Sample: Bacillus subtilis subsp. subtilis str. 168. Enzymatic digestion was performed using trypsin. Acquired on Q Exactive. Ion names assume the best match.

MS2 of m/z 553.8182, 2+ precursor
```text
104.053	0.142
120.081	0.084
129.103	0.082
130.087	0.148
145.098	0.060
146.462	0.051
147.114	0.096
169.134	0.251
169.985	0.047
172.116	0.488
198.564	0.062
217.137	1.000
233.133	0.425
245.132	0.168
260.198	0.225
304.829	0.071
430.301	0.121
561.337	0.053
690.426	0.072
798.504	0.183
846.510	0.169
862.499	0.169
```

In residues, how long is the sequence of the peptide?
Residues: 10.

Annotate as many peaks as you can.
y1 +K at 147.114 | y2 +L at 260.198 | y4 +GI at 430.301 | y6 +IM[+15.9949] at 690.426 | y8 +TA at 862.499 | b2 +MI at 245.132 | y1-H2O at 129.103 | y1-NH3 at 130.087 | a2 at 217.137 | M immonium at 104.053

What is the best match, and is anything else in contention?
MITAIM[+15.9949]GILK - 0.95

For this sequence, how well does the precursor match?
With a calculated m/z of 553.8192, the error comes to -1.9 ppm.